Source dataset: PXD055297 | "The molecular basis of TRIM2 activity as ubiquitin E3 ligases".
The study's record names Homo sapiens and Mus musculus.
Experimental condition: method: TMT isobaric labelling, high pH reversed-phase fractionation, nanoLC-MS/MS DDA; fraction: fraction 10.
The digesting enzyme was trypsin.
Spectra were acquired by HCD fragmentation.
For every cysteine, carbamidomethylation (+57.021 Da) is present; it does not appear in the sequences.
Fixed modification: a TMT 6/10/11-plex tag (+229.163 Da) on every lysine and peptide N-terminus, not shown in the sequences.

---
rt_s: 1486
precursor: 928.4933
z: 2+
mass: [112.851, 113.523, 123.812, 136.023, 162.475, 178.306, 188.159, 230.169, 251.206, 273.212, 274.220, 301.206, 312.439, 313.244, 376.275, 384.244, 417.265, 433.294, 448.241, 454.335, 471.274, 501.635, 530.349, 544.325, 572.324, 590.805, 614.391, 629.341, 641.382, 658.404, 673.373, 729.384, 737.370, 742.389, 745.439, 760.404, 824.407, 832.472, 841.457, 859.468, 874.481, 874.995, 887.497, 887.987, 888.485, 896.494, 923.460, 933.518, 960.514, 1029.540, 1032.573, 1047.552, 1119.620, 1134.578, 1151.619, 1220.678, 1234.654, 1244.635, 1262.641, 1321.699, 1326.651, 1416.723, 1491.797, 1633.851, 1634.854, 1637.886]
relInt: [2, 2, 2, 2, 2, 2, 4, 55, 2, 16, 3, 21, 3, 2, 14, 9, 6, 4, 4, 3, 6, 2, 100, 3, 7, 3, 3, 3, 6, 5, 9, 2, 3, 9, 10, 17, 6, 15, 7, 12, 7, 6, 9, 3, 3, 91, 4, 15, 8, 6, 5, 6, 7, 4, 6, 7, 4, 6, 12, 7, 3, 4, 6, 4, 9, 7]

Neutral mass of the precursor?
1854.972 Da [(m/z − 1.00728) × 2].

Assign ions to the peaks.
376.28 (y1), 433.29 (y2), 530.35 (y3), 658.40 (y4), 745.44 (y5), 832.47 (y6), 933.52 (y7), 1032.57 (y8), 1119.62 (y9), 1220.68 (y10), 1321.70 (y11), 301.21 (b1), 448.24 (b2), 737.37 (b5), 824.41 (b6), 923.46 (b7), 1326.65 (b11), 641.38 (y4-NH3), 384.24 (b2-CH4SO), 471.27 (b3-CH4SO), 572.32 (b4-CH4SO), 673.37 (b5-CH4SO), 760.40 (b6-CH4SO), 859.47 (b7-CH4SO), 960.51 (b8-CH4SO), 1047.55 (b9-CH4SO), 1134.58 (b10-CH4SO), 1262.64 (b11-CH4SO), 273.21 (a1), 896.49 (p-CH4SO++), 230.17 (tag ion)

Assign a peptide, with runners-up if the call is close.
{"AM(ox)STTSVTSSQPGK": "99%"}

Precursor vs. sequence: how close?
Theoretical m/z 928.4954; mass error -2.3 ppm.

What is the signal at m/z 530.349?
That's y3 at m/z 530.349, in other words the last 3 residues (PGK), charge 1+.

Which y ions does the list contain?
y1, y2, y3, y4, y5, y6, y7, y8, y9, y10 and y11.

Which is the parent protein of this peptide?
Drebrin-like protein (Dbnl, Q62418, Mus musculus), residues 275 to 288.